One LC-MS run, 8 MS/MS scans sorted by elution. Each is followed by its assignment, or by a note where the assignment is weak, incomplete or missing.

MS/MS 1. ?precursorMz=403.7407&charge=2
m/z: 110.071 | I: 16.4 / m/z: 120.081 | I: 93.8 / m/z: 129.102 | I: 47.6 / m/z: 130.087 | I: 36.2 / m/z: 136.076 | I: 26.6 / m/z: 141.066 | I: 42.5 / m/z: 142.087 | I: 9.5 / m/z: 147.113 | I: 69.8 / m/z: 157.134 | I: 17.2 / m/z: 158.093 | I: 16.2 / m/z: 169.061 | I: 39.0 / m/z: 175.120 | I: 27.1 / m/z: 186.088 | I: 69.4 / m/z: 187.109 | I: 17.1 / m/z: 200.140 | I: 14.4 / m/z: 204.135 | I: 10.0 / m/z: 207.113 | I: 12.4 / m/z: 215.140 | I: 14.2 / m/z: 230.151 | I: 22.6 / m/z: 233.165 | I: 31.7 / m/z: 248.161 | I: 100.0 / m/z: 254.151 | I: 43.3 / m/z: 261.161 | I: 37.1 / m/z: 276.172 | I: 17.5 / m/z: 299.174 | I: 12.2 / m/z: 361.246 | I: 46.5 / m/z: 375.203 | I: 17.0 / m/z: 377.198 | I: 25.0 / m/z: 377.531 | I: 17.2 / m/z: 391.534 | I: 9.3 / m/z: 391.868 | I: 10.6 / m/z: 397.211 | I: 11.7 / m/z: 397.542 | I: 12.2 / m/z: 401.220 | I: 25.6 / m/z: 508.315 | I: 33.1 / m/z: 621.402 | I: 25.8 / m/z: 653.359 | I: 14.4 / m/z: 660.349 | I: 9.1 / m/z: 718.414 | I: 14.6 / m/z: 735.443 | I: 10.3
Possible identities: {"ANLFITK": 0.99}
Assignments: 120.081 imm F | 129.102 y1-18 | 130.087 y1-17 | 147.113 y1 | 158.093 a2 | 169.061 b2-17 | 186.088 b2 | 215.140 int. IT | 230.151 y2-18 | 233.165 int. LF-28 | 248.161 y2 | 261.161 int. LF | 299.174 b3 | 361.246 y3 | 375.203 int. NLF | 508.315 y4 | 621.402 y5 | 718.414 y6-17 | 735.443 y6

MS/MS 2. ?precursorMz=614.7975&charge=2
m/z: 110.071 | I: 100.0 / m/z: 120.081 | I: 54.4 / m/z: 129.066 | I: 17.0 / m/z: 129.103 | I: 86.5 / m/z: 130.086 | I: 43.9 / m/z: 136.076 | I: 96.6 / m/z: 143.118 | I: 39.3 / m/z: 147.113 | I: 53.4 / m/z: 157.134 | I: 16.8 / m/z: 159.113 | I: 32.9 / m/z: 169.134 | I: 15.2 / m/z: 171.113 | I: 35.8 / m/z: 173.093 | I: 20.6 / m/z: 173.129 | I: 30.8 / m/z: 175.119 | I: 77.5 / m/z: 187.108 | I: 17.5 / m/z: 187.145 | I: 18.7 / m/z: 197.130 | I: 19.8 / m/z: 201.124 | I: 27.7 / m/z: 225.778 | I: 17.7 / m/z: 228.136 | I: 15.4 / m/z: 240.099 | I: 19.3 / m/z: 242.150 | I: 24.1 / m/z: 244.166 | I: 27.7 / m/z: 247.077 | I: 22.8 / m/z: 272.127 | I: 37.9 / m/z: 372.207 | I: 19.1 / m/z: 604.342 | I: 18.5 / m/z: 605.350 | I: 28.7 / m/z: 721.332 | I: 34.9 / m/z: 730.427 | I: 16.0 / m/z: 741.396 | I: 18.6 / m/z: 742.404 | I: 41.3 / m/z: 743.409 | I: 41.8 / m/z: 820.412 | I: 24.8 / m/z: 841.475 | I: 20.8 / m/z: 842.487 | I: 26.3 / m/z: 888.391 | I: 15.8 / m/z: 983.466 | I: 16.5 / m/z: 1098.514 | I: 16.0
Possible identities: {"IGVAMDYSASSK": 0.90}
Assignments: 129.103 y1-18 | 130.086 y1-17 | 136.076 imm Y | 143.118 a2 | 147.113 y1 | 171.113 b2 | 228.136 int. GVA | 888.391 y8

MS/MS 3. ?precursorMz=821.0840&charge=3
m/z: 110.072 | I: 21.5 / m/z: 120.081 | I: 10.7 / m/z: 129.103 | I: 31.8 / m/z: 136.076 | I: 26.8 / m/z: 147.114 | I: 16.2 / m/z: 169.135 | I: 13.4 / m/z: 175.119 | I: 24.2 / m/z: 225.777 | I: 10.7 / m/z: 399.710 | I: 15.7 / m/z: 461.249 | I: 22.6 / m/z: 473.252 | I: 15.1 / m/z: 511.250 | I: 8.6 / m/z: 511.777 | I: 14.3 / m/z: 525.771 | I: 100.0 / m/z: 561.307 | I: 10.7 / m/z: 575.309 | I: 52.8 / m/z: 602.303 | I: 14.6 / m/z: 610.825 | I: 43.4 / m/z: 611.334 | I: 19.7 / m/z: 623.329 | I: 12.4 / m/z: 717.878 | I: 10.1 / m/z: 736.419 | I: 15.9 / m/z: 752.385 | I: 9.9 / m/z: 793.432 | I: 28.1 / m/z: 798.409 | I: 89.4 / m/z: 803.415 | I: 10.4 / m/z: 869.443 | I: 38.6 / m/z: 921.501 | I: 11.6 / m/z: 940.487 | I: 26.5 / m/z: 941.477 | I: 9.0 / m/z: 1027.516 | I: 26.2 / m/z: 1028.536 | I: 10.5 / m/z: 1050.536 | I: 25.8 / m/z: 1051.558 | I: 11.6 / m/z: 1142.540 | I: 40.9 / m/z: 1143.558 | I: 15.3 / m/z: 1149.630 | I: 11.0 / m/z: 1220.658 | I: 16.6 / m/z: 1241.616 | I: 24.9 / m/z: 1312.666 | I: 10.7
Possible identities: {"RSHEILGQEVAVDSAAPVEGGPSR": 0.99}
Assignments: 110.072 imm H | 175.119 y1 | 399.710 y8(2+) | 461.249 b8(2+) | 473.252 y5 | 525.771 b9(2+) | 575.309 b10(2+) | 602.303 b11-17(2+) | 610.825 b11(2+) | 623.329 b5 | 717.878 b13(2+) | 736.419 b6 | 752.385 b14-18(2+) | 793.432 b7 | 798.409 y8 | 869.443 y9 | 921.501 b8 | 940.487 y10 | 1027.516 y11 | 1050.536 b9 | 1142.540 y12 | 1220.658 b11 | 1241.616 y13 | 1312.666 y14

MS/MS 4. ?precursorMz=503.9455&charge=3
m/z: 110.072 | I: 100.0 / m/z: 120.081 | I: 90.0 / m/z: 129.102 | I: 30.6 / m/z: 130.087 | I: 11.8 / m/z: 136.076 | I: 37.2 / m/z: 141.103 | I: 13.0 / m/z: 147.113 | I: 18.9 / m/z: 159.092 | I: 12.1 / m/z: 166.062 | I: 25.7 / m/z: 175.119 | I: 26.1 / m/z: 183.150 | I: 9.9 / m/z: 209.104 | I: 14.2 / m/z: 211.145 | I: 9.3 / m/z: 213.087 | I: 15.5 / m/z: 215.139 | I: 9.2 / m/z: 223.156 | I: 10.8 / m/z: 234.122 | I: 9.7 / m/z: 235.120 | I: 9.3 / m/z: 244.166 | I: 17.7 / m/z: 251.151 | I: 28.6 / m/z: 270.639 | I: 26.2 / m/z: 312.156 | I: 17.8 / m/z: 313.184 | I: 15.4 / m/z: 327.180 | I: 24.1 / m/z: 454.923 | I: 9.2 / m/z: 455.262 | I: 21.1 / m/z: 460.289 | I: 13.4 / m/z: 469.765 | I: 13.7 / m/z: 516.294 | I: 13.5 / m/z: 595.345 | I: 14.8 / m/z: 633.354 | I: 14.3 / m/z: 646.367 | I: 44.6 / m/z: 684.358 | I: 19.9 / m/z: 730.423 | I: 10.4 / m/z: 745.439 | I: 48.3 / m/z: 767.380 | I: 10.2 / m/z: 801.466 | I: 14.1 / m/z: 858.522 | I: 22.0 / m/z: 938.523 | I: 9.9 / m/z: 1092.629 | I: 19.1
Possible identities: {"FPDVIHAFKPNPK": 0.99}
Assignments: 110.072 imm H | 120.081 imm F | 129.102 y1-18 | 130.087 y1-17 | 147.113 y1 | 244.166 y2 | 312.156 int. PDV | 454.923 y12(3+) | 455.262 y4 | 469.765 y8(2+) | 633.354 y11(2+) | 730.423 y6 | 801.466 y7 | 938.523 y8

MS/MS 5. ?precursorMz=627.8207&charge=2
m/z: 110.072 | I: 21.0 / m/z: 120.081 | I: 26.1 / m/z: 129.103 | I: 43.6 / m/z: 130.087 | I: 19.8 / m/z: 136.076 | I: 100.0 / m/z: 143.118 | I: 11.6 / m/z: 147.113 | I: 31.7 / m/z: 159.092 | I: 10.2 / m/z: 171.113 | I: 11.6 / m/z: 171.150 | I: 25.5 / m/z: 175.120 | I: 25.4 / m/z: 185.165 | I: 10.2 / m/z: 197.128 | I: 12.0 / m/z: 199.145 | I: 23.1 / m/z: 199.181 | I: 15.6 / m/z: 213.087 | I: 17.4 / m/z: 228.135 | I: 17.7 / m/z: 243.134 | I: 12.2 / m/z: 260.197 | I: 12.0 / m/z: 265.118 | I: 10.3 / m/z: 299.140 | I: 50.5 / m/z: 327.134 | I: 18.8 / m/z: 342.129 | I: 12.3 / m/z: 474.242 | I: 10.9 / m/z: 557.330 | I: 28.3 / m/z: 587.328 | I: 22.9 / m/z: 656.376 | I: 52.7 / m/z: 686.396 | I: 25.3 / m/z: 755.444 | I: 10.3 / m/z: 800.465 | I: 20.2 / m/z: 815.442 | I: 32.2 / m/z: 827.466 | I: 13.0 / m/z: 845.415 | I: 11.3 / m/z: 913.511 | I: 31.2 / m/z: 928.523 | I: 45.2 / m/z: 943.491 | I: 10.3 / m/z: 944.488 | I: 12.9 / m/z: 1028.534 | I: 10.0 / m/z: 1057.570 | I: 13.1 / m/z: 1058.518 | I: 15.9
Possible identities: {"VPDEWAPAEIK": 0.99}
Assignments: 129.103 y1-18 | 130.087 y1-17 | 147.113 y1 | 159.092 imm W | 197.128 b2 | 260.197 y2 | 557.330 y5 | 943.491 y8 | 1058.518 y9

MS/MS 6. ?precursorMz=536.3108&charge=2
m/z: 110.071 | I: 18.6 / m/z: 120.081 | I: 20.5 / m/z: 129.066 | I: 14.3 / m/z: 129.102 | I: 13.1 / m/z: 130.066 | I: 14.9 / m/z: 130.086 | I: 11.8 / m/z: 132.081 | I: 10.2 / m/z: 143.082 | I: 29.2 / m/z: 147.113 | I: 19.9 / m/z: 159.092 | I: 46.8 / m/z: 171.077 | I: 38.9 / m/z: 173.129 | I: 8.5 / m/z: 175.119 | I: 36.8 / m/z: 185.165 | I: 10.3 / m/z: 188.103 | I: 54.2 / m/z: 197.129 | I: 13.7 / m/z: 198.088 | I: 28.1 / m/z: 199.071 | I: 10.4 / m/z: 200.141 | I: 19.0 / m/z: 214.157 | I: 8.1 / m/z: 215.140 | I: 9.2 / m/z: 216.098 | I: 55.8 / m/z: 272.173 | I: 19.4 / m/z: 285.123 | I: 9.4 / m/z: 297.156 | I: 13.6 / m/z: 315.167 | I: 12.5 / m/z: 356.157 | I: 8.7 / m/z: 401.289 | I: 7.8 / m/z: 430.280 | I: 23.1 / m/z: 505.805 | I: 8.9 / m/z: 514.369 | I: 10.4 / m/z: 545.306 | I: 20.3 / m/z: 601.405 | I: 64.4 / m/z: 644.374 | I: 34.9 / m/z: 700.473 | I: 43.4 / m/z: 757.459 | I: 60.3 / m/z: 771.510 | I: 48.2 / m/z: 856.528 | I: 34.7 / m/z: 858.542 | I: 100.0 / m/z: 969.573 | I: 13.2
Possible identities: {"NTVLVDALAR": 0.99}
Assignments: 175.119 y1 | 188.103 a2 | 198.088 b2-18 | 199.071 b2-17 | 216.098 b2 | 297.156 b3-18 | 315.167 b3 | 430.280 y4 | 545.306 y5 | 644.374 y6 | 757.459 y7 | 856.528 y8

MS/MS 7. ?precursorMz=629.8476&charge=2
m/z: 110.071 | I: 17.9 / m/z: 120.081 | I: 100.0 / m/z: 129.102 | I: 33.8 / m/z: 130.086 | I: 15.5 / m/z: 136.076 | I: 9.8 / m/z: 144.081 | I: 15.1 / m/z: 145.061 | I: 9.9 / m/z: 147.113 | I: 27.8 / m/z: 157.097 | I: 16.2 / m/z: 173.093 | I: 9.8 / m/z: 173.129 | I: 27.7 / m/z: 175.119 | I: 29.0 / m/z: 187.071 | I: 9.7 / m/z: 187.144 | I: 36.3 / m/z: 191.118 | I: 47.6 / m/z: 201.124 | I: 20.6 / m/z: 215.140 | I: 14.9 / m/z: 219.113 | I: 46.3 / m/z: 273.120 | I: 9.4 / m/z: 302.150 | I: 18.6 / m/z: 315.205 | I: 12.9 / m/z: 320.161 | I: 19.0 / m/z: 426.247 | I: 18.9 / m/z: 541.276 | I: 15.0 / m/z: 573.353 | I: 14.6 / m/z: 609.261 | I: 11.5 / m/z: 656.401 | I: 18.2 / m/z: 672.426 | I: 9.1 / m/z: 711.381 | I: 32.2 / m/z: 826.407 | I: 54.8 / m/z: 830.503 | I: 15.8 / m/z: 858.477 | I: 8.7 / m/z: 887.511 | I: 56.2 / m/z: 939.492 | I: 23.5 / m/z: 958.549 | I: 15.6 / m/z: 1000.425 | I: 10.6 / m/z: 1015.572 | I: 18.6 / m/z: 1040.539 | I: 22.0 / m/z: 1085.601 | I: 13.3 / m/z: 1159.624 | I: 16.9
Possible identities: {"VGSGAGGTVWLVR": 0.99}
Assignments: 129.102 a2 | 157.097 b2 | 175.119 y1 | 273.120 int. GSGA | 573.353 y4 | 672.426 y5 | 887.511 y8 | 958.549 y9 | 1015.572 y10 | 1159.624 y12

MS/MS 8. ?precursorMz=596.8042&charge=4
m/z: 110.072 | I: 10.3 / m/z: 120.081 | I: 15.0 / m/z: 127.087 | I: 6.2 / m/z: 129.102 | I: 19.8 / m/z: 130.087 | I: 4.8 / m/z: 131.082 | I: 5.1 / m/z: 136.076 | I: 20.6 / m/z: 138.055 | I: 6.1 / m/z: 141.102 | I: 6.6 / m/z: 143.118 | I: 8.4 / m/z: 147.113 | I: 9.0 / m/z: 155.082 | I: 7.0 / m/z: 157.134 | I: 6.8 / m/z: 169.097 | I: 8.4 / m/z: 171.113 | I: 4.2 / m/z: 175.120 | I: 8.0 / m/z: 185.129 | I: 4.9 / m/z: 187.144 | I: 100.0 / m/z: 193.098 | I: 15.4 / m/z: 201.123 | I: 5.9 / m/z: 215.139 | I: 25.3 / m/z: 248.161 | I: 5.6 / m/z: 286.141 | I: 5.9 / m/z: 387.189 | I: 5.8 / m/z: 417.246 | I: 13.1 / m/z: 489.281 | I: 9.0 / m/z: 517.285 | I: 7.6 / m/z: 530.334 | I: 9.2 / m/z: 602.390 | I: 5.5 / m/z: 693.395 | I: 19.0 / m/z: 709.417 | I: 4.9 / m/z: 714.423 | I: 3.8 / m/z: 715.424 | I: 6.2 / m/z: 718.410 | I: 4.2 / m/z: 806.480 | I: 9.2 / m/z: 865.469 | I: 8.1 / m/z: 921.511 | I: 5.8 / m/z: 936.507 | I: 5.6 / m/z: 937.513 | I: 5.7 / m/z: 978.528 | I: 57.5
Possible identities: {"GYGPEEVEDLHEGASLVEVVKK": 0.60}
Assignments: 110.072 imm H | 129.102 y1-18 | 130.087 y1-17 | 136.076 imm Y | 147.113 y1 | 193.098 a2 | 602.390 y5

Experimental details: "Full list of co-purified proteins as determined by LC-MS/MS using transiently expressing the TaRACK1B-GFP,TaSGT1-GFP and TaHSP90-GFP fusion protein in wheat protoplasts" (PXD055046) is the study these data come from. Sampled organism(s): Triticum aestivum. Conditions of this sample: material: protoplasts; genotype: transient expression of TaSGT1-GFP; treatment: bait TaSGT1-GFP; time: 16 h after transfection; extract: immunoprecipitation eluate. Digestion enzyme: trypsin. The experiment used HCD for fragmentation.